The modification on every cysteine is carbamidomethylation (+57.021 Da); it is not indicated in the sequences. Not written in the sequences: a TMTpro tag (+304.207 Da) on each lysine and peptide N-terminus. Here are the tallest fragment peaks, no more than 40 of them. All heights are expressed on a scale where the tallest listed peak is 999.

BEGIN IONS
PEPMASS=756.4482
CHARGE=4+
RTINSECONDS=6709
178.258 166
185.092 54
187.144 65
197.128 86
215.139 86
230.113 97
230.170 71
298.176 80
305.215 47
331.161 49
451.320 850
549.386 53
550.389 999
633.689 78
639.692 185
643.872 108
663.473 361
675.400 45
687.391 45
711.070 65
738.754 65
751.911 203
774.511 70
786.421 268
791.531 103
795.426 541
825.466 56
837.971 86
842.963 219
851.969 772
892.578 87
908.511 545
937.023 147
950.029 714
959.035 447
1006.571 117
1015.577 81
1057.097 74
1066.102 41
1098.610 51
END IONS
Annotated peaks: [(451.320, "y1"), (550.389, "y2"), (663.473, "y3"), (791.531, "y4"), (892.578, "y5"), (675.400, "b3"), (643.872, "b8^2"), (687.391, "b9^2"), (751.911, "b10^2"), (795.426, "b11^2"), (851.969, "b12^2"), (908.511, "b13^2"), (959.035, "b14^2"), (1015.577, "b15^2"), (1066.102, "b16^2"), (774.511, "y4-NH3"), (786.421, "b11-H2O^2"), (842.963, "b12-H2O^2"), (950.029, "b14-H2O^2"), (1006.571, "b15-H2O^2"), (1057.097, "b16-H2O^2"), (187.144, "int. LT-CO"), (197.128, "int. LT-H2O"), (215.139, "int. LT"), (230.113, "int. TQ"), (331.161, "int. TTQ"), (305.215, "tag ion")]
Sequence: LQELNRVESESLLTLTTQLVK (99%)
Theoretical neutral mass: 3021.7571 Da | Mass error: +2.2 ppm | Share of listed intensity explained: 86% | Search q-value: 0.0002 | Protein match: Small ribosomal subunit protein mS27 (Mrps27, Q8BK72) | Residues whose order the peaks leave open: L1-E3, L4-E8

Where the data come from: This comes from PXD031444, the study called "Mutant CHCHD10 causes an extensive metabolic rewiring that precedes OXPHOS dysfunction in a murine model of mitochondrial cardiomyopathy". Sample source (organism): Mus musculus. Proteolytic enzyme: trypsin. The instrument in this experiment was Orbitrap Fusion Lumos; ions were fragmented by HCD.